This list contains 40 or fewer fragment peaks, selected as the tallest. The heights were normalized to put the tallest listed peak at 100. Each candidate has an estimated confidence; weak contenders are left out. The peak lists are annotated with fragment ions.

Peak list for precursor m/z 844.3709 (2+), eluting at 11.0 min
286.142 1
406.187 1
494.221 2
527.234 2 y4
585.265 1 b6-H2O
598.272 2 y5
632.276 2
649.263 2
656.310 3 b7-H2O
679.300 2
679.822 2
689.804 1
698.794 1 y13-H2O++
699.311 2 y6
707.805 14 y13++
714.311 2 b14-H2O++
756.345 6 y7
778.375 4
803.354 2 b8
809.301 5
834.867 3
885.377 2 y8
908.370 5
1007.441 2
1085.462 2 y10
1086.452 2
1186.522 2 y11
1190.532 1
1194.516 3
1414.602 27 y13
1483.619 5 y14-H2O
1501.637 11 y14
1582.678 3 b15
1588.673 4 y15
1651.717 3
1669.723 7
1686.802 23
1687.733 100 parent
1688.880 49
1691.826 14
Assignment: VSSPMTAEEGTAFHHS (confidence 0.99)
Chemical formula: C71H106N20O26S
Calculated mass: 1686.7308 Da
Error: -2.1 ppm
Source protein: Glutamate decarboxylase (Amuc_0372, B2UN99)
Residues: 451-466
Protein's organism: Akkermansia muciniphila
Precursor neutral mass: 1686.727 Da

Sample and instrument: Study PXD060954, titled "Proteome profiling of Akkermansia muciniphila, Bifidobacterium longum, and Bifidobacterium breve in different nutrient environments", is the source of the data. Sample from Akkermansia muciniphila ATCC BAA-835. Experimental condition: strain: ATCC BAA-835; treatment: monoculture; medium: BHI base medium; material: cell pellet; time: 24 h. The protease here was trypsin. Instrument of acquisition: timsTOF Pro.